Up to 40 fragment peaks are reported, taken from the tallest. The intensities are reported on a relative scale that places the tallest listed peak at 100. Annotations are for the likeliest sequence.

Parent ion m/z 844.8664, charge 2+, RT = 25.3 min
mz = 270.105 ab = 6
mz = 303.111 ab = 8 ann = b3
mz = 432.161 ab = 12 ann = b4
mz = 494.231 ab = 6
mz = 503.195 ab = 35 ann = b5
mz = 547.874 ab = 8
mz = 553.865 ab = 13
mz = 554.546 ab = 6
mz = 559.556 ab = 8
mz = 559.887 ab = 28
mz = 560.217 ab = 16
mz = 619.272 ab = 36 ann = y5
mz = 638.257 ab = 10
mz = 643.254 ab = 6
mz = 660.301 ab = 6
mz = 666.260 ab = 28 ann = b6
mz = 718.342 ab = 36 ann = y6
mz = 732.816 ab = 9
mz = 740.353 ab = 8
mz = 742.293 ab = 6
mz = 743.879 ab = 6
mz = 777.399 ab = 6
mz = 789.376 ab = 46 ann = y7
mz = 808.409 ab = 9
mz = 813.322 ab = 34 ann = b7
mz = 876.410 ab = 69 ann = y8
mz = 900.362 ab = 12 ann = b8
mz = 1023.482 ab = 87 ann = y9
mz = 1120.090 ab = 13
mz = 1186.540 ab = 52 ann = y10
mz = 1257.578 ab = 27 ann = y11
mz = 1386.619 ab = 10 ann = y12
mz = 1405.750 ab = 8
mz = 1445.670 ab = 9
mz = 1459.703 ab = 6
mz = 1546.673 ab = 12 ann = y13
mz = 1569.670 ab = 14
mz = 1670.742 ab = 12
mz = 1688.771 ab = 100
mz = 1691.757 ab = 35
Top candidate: AAC(+57.02)EAYFSAVEADER
Confidence: high
PTMs: carbamidomethylation on C3 | Elemental formula: C71H105N19O27S | Error: +2.0 ppm | Bond coverage: 9 of 14 | Order not fixed by the main ion series: E11-R15

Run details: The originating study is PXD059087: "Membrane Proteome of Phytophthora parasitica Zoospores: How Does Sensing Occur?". The biological material was derived from Phytophthora nicotianae. Sample details: material: zoospore flagella membrane fraction; time: zoospore stage; medium: V8 liquid medium, then 2% water agar for 7 days, zoospores released in water; extract: membrane-enriched (Mem-PER), SDS-PAGE gel band in-gel tryptic digest. Protein cleavage by trypsin. Measurements were performed with timsTOF Pro as the instrument.